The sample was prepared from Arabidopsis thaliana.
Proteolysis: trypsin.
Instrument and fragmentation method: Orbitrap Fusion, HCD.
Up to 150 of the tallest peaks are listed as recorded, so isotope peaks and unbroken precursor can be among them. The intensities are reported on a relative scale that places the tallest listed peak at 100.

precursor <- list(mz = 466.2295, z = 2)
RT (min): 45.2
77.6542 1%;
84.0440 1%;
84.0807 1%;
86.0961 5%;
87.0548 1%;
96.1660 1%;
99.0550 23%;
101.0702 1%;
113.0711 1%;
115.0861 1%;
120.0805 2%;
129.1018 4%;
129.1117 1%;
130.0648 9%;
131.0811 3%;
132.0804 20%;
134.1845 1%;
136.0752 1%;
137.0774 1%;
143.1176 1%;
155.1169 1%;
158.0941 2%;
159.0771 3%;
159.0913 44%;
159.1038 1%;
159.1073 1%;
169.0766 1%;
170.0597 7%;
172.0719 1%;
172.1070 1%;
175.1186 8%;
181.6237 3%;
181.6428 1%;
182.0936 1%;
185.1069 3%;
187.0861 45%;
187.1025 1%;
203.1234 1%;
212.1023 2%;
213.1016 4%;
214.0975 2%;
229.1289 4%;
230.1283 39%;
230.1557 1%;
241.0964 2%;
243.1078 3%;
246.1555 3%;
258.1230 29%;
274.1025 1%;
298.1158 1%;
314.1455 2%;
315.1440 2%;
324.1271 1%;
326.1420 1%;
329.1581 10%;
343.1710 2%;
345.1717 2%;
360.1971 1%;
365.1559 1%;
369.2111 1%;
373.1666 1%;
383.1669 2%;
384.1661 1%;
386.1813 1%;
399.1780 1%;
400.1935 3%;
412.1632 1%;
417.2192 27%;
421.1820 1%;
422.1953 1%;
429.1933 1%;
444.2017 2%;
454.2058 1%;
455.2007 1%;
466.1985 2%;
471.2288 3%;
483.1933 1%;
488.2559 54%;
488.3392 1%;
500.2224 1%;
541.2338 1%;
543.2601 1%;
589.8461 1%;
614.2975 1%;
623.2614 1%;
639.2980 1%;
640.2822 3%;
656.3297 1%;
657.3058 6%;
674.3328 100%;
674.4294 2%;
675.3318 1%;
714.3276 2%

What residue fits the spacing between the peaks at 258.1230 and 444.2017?
The residue matching the gap of 186.0787 is tryptophan (W), residue mass 186.0793.

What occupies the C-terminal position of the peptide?
R, that is, arginine.

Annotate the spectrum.
87.05: immonium N
129.11: immonium R
158.09: y1-NH3
159.09: immonium W
172.07: int. GN
175.12: y1
229.13: y2-NH3
230.13: a2
243.11: int. AGN
246.16: y2
258.12: b2
314.15: int. AGNA
315.14: int. WAG
329.16: y6-NH3²⁺
343.17: y3-NH3
345.17: int. WW-CO
360.20: y3
373.17: int. WW
400.19: y4-NH3
417.22: y4
422.20: y7-NH3²⁺
444.20: b3
471.23: y5-NH3
488.26: y5
657.31: y6-NH3
674.33: y6
675.33: y6 M+1

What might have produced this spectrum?
  AWWAGNAR: 99%